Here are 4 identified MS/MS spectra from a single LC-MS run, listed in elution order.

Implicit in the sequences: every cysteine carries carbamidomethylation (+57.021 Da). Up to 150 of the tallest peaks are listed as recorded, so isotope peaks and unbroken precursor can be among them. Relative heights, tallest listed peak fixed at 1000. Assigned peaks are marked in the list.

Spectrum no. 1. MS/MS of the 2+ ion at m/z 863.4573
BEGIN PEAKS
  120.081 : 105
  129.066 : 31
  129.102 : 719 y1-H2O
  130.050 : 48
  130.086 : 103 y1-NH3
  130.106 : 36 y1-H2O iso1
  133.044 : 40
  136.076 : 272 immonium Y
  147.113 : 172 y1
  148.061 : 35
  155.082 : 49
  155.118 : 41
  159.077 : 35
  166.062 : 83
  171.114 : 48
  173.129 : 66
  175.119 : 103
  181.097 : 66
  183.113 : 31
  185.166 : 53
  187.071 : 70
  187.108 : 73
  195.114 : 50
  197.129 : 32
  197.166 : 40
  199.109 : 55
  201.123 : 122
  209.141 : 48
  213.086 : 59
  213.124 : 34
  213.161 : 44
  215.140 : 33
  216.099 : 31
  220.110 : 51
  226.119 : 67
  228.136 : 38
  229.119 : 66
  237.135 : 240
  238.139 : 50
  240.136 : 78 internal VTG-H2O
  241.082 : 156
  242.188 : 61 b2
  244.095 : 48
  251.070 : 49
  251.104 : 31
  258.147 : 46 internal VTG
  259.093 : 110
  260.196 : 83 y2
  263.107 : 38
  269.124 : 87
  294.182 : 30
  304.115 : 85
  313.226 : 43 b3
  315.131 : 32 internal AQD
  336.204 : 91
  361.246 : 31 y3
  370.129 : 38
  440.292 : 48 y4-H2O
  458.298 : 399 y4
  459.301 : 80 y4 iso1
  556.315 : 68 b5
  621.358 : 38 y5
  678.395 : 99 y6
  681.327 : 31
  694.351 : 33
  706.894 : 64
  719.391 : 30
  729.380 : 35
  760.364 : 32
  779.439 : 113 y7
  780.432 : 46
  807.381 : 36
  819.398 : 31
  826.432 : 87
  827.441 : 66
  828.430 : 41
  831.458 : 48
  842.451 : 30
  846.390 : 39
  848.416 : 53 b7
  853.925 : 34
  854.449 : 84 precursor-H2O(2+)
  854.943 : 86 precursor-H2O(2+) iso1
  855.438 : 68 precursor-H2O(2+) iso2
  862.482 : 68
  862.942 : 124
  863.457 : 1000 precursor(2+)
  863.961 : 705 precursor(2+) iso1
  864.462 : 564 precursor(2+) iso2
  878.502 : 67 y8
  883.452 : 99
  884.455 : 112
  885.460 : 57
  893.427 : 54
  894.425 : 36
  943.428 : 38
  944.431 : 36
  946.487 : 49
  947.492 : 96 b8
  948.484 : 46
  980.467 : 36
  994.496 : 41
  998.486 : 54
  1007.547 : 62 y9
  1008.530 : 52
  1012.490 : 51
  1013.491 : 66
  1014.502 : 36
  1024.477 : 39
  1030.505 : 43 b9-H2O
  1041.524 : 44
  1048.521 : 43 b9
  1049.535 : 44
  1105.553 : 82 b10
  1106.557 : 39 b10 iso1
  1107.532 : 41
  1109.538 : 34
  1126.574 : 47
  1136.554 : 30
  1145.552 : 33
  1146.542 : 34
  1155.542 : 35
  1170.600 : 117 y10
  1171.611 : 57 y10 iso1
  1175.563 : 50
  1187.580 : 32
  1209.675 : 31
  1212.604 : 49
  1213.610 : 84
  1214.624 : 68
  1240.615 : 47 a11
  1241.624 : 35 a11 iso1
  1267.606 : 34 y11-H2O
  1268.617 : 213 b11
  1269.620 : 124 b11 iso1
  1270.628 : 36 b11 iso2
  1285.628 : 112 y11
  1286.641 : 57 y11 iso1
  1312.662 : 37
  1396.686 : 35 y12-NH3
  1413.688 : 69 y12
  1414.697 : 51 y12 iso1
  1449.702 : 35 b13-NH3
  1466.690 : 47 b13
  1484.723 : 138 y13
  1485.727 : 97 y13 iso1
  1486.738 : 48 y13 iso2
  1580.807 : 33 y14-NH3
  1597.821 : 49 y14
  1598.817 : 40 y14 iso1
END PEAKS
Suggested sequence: KLAQDYEVTGYPTLK
Confidence: 0.99
Elemental formula: C79H124N18O25

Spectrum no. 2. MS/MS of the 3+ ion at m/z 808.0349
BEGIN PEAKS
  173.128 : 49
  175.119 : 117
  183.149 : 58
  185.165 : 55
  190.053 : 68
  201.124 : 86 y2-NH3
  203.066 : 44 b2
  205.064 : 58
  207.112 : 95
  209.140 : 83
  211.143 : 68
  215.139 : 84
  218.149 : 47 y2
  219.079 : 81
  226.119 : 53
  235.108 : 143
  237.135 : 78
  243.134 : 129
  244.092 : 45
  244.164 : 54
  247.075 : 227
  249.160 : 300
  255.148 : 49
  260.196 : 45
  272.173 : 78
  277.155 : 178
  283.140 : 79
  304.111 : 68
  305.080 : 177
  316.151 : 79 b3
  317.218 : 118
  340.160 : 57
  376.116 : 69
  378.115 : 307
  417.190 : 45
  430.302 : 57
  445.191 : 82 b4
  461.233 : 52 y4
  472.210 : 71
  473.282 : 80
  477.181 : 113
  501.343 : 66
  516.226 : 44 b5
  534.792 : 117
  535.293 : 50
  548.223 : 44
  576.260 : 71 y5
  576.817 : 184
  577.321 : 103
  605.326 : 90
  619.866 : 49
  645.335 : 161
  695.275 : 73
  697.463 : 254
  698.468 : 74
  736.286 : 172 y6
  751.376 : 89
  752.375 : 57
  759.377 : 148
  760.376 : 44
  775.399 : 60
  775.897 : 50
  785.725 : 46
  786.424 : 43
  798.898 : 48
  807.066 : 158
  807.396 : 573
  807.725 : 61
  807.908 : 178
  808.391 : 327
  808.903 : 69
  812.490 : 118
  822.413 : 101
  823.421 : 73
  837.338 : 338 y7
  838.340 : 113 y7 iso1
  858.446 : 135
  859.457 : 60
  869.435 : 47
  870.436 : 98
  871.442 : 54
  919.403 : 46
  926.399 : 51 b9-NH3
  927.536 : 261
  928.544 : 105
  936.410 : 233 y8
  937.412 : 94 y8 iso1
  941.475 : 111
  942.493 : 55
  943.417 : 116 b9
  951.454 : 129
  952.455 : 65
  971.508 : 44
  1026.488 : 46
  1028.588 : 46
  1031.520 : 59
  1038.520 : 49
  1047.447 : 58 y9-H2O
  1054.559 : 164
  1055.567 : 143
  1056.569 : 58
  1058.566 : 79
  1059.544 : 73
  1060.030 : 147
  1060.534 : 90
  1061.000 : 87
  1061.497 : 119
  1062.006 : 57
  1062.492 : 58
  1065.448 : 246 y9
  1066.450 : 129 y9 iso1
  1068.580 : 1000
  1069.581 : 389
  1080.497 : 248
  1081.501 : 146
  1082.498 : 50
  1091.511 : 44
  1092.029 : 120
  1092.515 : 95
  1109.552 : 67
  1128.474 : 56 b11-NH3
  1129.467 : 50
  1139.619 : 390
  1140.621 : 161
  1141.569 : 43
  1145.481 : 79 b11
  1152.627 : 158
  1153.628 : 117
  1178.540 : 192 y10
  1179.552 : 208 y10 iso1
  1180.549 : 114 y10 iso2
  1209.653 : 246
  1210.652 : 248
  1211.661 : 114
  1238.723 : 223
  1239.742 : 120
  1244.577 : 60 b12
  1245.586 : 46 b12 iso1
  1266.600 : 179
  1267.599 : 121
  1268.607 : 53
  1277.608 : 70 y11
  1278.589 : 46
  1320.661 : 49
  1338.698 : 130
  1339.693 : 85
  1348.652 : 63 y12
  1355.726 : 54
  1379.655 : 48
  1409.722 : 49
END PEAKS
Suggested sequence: SDLEAANNQMAVLEVTCDNEAK
Confidence: 0.99
Elemental formula: C97H160N28O40S2

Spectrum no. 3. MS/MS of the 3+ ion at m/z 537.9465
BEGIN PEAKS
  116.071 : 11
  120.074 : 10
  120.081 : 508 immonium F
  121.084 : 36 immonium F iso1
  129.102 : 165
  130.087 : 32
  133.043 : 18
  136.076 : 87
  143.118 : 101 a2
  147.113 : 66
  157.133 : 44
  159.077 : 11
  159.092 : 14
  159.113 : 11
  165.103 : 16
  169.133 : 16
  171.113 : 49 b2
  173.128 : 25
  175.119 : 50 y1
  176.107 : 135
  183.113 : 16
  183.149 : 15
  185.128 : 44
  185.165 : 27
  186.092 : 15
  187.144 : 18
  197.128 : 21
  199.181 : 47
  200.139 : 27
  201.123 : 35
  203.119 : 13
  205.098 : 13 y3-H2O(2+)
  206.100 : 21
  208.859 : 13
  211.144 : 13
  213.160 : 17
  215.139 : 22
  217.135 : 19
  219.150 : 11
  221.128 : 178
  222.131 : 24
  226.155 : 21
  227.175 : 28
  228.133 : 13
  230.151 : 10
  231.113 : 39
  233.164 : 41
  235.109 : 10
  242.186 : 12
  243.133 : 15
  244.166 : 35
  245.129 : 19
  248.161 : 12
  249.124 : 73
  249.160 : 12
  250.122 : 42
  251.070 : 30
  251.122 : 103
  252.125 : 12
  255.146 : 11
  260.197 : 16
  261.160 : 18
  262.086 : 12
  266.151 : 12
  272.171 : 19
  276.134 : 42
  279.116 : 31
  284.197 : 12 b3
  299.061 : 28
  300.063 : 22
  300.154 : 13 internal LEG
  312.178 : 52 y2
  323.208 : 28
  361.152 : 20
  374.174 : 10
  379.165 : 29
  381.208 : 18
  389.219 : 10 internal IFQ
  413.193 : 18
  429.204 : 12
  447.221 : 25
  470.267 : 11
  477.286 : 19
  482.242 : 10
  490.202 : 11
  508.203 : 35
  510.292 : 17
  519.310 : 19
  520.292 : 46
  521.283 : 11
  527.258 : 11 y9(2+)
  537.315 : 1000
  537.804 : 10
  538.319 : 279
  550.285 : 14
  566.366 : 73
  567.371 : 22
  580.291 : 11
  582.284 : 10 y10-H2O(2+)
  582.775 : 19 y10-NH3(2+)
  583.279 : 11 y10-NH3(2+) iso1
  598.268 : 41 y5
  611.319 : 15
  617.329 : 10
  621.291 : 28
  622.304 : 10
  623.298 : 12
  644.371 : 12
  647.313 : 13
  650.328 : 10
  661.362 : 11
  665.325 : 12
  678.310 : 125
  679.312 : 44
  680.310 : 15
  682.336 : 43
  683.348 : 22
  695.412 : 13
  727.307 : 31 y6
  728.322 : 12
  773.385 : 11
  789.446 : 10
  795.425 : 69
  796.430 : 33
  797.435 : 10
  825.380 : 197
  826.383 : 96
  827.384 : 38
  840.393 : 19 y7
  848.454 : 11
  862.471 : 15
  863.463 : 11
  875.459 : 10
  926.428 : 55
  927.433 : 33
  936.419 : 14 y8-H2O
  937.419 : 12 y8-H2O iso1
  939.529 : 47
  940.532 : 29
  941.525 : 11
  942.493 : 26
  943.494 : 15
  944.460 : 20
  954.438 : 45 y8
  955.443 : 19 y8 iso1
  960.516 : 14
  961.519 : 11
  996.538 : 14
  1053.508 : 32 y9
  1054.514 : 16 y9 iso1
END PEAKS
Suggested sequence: GIIFQVNLEGNDHR
Confidence: 0.99
Elemental formula: C70H110N22O22

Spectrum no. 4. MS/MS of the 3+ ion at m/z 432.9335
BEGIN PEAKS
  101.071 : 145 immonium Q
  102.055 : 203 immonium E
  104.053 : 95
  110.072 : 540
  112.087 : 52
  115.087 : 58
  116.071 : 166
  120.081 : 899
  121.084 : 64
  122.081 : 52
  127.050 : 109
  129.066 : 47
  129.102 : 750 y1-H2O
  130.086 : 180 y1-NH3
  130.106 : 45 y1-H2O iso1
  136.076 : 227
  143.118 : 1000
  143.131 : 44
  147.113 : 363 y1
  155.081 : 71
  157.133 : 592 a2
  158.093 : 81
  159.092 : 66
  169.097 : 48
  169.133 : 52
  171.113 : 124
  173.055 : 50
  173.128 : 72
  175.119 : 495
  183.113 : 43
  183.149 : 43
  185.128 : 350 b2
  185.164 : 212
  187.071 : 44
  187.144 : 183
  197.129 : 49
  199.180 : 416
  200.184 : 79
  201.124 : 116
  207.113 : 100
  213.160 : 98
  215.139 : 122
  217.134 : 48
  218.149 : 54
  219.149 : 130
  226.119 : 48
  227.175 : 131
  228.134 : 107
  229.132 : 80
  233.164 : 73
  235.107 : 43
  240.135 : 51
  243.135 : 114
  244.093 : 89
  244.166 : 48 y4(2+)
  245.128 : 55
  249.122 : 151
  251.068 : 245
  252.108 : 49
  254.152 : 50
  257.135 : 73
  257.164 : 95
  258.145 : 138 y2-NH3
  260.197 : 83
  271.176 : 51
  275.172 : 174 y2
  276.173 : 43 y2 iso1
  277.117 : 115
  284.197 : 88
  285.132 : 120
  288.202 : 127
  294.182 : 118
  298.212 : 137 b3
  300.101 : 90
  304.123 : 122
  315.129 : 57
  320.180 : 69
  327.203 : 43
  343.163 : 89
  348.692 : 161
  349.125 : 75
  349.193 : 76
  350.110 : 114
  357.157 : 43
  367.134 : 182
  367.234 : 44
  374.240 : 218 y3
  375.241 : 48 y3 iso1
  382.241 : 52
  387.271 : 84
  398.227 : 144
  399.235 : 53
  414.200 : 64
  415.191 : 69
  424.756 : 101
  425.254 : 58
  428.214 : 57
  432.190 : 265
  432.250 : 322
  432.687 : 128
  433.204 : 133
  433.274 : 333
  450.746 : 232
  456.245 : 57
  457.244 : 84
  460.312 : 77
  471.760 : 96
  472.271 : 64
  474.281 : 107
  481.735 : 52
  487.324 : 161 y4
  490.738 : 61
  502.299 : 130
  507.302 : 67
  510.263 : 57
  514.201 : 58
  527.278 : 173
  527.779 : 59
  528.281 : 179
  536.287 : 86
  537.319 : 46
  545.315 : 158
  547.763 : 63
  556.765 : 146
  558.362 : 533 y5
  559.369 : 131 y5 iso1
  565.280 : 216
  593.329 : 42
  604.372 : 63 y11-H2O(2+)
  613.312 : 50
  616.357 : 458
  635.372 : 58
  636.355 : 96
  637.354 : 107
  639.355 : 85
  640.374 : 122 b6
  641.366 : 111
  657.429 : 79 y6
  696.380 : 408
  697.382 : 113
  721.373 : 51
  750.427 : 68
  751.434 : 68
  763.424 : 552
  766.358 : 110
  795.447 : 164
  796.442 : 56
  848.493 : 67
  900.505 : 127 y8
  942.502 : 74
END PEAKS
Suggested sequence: AILVNEVALVQK
Confidence: 0.99
Elemental formula: C59H105N15O17
Another precursor seems to contribute: LLEFVGHDVLR, 3+, precursor 433.25. Ions: 175.12 y1 | 227.18 b2 | 288.20 y2 | 387.27 y3 | 502.30 y4 | 639.36 y5 | 696.38 y6 | 795.45 y7

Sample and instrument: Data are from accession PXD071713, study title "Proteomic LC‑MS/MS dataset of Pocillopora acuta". Sample from Pocillopora acuta. Protease: trypsin. Which instrument and fragmentation? Q Exactive HF and HCD.